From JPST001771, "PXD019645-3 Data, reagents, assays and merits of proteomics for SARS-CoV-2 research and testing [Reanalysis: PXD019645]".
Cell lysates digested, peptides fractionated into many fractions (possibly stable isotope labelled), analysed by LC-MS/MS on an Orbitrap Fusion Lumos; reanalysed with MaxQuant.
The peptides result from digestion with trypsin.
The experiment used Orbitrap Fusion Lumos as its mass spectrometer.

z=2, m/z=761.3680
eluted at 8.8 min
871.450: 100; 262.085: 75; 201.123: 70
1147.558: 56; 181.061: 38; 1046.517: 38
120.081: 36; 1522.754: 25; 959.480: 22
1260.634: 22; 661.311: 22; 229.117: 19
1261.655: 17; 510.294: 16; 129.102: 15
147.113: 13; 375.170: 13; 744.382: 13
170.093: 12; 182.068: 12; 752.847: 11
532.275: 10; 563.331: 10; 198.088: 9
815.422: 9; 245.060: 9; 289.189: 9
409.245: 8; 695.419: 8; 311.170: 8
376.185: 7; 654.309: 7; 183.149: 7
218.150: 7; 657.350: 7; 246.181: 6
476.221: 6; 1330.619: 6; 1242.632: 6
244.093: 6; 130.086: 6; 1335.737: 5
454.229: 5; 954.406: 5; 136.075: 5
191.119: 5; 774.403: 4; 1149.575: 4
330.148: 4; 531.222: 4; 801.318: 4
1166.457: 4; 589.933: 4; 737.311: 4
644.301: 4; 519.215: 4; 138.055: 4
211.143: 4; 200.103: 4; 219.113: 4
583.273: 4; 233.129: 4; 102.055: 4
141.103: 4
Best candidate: NM(+15.99)LTSSGASFTYVK [very high, 99%]
Chemical formula: C66H104N16O23S; Precursor mass error: +2.2 ppm; Intensity explained: 46%; Bonds covered: 11 of 13; Observed mass: 1520.721 Da
Matched peaks: 120.081 F immonium; 129.102 y1-H2O; 130.086 y1-NH3; 136.075 Y immonium; 147.113 y1; 198.088 b2-CH4SO; 245.060 b2-NH3; 246.181 y2; 262.085 b2; 311.170 b3-CH4SO; 375.170 b3; 409.245 y3; 476.221 b4; 510.294 y4; 657.350 y5; 744.382 y6; 752.847 prec-NH3^2+; 815.422 y7; 959.480 y9; 1046.517 y10; 1147.558 y11; 1242.632 y12-H2O; 1260.634 y12